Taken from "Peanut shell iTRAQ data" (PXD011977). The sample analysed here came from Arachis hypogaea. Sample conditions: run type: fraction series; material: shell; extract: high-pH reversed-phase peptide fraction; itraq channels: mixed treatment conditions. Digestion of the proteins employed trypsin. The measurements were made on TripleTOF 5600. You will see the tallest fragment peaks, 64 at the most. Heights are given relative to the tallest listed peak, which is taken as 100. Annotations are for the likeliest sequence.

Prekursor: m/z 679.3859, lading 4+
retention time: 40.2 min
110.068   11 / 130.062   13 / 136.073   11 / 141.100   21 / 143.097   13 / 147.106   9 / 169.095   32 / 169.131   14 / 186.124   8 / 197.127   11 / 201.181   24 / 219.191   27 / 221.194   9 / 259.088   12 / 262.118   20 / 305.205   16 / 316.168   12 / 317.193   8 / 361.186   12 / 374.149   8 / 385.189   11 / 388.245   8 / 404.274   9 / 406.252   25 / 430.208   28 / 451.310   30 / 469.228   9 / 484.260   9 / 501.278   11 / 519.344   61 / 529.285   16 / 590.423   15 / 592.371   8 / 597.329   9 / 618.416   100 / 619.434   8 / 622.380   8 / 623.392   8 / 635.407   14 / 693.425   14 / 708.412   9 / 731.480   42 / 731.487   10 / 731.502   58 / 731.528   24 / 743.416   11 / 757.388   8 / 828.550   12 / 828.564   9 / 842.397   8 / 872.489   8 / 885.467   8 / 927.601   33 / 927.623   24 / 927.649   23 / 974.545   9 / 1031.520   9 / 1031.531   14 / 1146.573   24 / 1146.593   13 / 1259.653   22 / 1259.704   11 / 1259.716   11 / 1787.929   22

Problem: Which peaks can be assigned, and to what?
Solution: b3 618.416; b2 519.344; b4 731.502; y1 451.310; internal-PAFN 430.208; b1 406.252; y9 1146.573; b6 927.623; y15 1787.929; y10 1259.653; a3 590.423; y4 693.425; internal-FNV 361.186; internal-PAF 316.168; b5 828.550; y7 974.545; y3 622.380; y15-H2O²⁺ 885.467

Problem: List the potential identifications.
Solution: (itraq8)-TLVLPVPAFNVIN(deam)GGSHAGNK(itraq8)
ID confidence: highly likely
Lower-ranked matches: none

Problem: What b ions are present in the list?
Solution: b1, b2, b3, b4, b5 and b6.

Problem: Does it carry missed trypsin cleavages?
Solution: The peptide contains none.

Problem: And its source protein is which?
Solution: phosphopyruvate hydratase (Ahy_B05g074162, A0A444YY24), residues 147 to 167.

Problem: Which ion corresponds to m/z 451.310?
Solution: The signal at m/z 451.310 corresponds to y1, namely the last residue (K), charge 1+.